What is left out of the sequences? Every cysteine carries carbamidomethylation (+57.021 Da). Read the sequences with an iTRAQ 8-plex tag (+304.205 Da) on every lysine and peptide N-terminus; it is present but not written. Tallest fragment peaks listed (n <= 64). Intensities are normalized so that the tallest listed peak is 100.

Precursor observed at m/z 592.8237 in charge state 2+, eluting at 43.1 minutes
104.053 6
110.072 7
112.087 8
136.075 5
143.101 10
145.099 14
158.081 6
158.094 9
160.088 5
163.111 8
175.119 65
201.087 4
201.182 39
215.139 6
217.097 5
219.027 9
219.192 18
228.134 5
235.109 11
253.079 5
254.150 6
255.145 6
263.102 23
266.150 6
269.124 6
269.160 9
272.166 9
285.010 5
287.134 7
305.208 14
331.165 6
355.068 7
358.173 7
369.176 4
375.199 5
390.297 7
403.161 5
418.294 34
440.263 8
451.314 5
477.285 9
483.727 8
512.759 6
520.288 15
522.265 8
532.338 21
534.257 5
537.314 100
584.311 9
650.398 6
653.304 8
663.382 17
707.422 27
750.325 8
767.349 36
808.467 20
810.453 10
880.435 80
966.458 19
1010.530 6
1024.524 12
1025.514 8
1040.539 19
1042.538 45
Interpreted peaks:
y1 +R: 175.119
y3 +AE: 375.199
y4 +F: 522.265
y5 +M: 653.304
y6 +N: 767.349
b1 +L: 418.294
b2 +N: 532.338
b3 +M: 663.382
b4 +F: 810.453
b6 +AE: 1010.530
y1-NH3: 158.094
y2-NH3: 287.134
y3-NH3: 358.173
y6-NH3: 750.325
a1: 390.297
p-NH3++: 584.311
M immonium: 104.053
R-NH3 immonium: 112.087
Leading candidate: LNMFAER (95%)
PTMs: only the fixed ones; Formula: C45[13C]7H85N14[15N]O14S; Monoisotopic mass: 1183.6326 Da; Precursor error: +0.2 ppm; Intensity explained: 29%; Backbone bonds with an ion: 5 of 6; Source protein: Myosin regulatory light chain 2 (C7M84_013542, B7SNI3); Residues: 88-94; Protein's organism: Penaeus vannamei; Observed mass: 1183.633 Da; Peptide ends: one end was not made by the enzyme; Order taken from the database: A5-E6

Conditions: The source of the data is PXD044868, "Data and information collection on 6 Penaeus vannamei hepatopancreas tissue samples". In terms of species, the sample is from Penaeus vannamei. The digesting enzyme was trypsin. Instrument of acquisition: Q Exactive HF.